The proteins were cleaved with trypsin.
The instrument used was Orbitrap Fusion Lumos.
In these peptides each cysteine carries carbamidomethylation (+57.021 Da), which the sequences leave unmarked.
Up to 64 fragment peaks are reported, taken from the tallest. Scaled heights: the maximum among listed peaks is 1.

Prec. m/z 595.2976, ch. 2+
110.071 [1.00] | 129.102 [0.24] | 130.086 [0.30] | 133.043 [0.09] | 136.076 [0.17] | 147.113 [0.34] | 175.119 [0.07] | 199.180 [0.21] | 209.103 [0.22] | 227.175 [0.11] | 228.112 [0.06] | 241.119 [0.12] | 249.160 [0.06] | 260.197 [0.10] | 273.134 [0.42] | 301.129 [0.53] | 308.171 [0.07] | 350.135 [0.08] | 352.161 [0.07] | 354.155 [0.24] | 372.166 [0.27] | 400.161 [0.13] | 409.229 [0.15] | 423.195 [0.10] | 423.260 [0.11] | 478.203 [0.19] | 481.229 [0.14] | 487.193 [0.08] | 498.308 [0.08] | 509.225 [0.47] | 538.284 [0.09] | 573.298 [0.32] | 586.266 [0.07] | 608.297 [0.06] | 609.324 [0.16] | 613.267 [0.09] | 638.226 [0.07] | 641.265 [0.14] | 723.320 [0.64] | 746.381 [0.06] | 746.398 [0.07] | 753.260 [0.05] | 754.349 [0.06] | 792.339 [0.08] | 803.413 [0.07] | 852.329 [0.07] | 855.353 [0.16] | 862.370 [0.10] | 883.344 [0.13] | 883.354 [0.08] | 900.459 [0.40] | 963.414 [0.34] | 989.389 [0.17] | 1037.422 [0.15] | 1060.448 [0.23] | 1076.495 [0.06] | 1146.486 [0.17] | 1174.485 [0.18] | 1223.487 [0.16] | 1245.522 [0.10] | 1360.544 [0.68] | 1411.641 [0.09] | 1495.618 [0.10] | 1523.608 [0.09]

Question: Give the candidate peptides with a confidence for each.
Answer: ILTCEPSQNK, near certain

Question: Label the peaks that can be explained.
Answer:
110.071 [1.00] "?" | 129.102 [0.24] "y1-H2O" | 130.086 [0.30] "y1-NH3" | 133.043 [0.09] "imm. C(cam)" | 136.076 [0.17] "?" | 147.113 [0.34] "y1" | 175.119 [0.07] "?" | 199.180 [0.21] "a2" | 209.103 [0.22] "?" | 227.175 [0.11] "b2" | 228.112 [0.06] "?" | 241.119 [0.12] "?" | 249.160 [0.06] "?" | 260.197 [0.10] "?" | 273.134 [0.42] "?" | 301.129 [0.53] "?" | 308.171 [0.07] "?" | 350.135 [0.08] "?" | 352.161 [0.07] "?" | 354.155 [0.24] "?" | 372.166 [0.27] "?" | 400.161 [0.13] "?" | 409.229 [0.15] "?" | 423.195 [0.10] "?" | 423.260 [0.11] "?" | 478.203 [0.19] "?" | 481.229 [0.14] "?" | 487.193 [0.08] "?" | 498.308 [0.08] "?" | 509.225 [0.47] "?" | 538.284 [0.09] "?" | 573.298 [0.32] "y5" | 586.266 [0.07] "?" | 608.297 [0.06] "?" | 609.324 [0.16] "?" | 613.267 [0.09] "?" | 638.226 [0.07] "?" | 641.265 [0.14] "?" | 723.320 [0.64] "?" | 746.381 [0.06] "?" | 746.398 [0.07] "?" | 753.260 [0.05] "?" | 754.349 [0.06] "?" | 792.339 [0.08] "?" | 803.413 [0.07] "?" | 852.329 [0.07] "?" | 855.353 [0.16] "?" | 862.370 [0.10] "y7" | 883.344 [0.13] "?" | 883.354 [0.08] "?" | 900.459 [0.40] "?" | 963.414 [0.34] "y8" | 989.389 [0.17] "?" | 1037.422 [0.15] "?" | 1060.448 [0.23] "?" | 1076.495 [0.06] "y9" | 1146.486 [0.17] "?" | 1174.485 [0.18] "?" | 1223.487 [0.16] "?" | 1245.522 [0.10] "?" | 1360.544 [0.68] "?" | 1411.641 [0.09] "?" | 1495.618 [0.10] "?" | 1523.608 [0.09] "?"

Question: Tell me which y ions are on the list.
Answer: y1, y5, y7, y8 and y9.

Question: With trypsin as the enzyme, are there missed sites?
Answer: It has none.